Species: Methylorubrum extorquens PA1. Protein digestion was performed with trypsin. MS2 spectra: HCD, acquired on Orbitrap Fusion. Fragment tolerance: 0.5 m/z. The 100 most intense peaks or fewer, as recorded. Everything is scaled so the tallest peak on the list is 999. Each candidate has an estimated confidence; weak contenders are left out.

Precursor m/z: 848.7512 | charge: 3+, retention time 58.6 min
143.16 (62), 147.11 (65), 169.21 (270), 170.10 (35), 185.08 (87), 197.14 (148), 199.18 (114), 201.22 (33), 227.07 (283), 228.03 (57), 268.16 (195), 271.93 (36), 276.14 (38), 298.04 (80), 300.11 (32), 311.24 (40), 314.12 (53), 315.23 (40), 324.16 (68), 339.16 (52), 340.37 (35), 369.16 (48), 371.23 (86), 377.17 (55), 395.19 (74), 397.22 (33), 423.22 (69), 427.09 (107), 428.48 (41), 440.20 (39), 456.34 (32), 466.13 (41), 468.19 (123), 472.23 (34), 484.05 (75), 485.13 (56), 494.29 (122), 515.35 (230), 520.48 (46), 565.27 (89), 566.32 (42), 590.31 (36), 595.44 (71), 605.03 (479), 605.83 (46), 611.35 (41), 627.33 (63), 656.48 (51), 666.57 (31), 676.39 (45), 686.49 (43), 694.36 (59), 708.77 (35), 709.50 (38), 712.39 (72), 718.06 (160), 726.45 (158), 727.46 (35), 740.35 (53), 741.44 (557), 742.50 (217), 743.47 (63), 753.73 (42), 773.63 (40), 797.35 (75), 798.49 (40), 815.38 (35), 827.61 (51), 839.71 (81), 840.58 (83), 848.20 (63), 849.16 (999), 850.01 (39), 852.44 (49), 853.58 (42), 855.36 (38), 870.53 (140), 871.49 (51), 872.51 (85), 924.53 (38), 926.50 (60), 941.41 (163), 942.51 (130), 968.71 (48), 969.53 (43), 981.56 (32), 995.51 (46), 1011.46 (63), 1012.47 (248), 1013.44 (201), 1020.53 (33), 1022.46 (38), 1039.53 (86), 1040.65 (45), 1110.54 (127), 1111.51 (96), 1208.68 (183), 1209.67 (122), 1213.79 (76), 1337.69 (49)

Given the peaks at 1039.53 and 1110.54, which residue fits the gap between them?
The separation is 71.01, consistent with alanine (A) at residue mass 71.04.

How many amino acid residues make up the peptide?
Its length is 25 residues.

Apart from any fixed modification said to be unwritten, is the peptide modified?
The answer is no.

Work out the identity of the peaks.
  147.11 y1
  185.08 b2
  276.14 y2
  314.12 b3
  515.35 y5
  595.44 b12-H2O 2+
  605.03 y12 2+
  611.35 b6
  627.33 y6-NH3
  712.39 a7
  718.06 y14 2+
  740.35 b7
  741.44 y7
  742.50 y7 M+1
  852.44 y8-H2O
  870.53 y8
  871.49 y8 M+1
  924.53 y9-NH3
  941.41 y9
  995.51 y10-NH3
  1012.47 y10
  1013.44 y10 M+1
  1039.53 b10
  1040.65 b10 M+1
  1110.54 b11
  1208.68 y12
  1209.67 y12 M+1
  1337.69 y13

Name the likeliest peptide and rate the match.
IAEPEAEVEAAPEPVAAEPEPAAEK
Certainty: almost certain
Could also be: none found

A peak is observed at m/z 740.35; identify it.
You are looking at b7 at m/z 740.35, which corresponds to the first 7 residues (IAEPEAE), charge 1+.

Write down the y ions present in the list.
y1, y2, y5, y7, y8, y9, y10, y12, y13 and y14.